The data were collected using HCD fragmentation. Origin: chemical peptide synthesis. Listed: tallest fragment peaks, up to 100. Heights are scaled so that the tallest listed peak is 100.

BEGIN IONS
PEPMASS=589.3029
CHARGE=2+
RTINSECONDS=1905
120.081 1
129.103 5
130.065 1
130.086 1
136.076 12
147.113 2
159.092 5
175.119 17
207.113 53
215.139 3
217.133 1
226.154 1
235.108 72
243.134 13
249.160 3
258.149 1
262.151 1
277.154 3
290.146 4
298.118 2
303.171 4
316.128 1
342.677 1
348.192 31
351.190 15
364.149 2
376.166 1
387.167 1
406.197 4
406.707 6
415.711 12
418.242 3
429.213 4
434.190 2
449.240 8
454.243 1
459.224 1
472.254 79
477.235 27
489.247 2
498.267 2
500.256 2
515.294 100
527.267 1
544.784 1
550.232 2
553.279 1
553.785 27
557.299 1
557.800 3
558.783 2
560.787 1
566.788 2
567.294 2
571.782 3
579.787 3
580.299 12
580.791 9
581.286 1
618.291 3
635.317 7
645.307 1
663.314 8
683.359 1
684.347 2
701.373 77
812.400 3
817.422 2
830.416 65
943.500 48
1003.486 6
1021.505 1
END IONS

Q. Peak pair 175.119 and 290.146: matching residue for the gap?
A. Difference 115.027, in line with aspartate (D) (residue mass 115.027).

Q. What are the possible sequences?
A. AYLEWPKDR [99%]

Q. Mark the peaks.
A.
y1	175.12
y2	290.15
y3	418.24
y4	515.29
y4++	258.15
y5	701.37
y5++	351.19
y6	830.42
y6++	415.71
y7	943.50
y7++	472.25
y8++	553.79
b2	235.11
b3	348.19
b4	477.24
b5	663.31
b8	1003.49
y4-NH3	498.27
y5-H2O	683.36
y5-NH3	684.35
y5-NH3++	342.68
y6-H2O	812.40
y6-H2O++	406.71
y8-H2O++	544.78
b4-H2O	459.22
b5-H2O	645.31
a2	207.11
a4	449.24
a5	635.32
precursor-H2O++	580.30
precursor-NH3++	580.79
int. LE-CO	215.14
int. PK	226.15
int. LE	243.13
int. YL-CO	249.16
int. YL	277.15
int. EW-H2O	298.12
int. EW	316.13
int. YLE	406.20
int. LEW	429.21
immonium Y	136.08
immonium W	159.09

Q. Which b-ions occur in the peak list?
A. b2, b3, b4, b5 and b8.

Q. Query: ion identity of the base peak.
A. It is y4 at m/z 515.294: the last 4 residues (PKDR), charge 1+.

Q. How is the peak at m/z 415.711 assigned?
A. Identity of m/z 415.711: y6++ - the last 6 residues (EWPKDR), charge 2+.

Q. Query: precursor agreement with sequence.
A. The theoretical value, m/z 589.3037, yields a relative error of -1.3 ppm.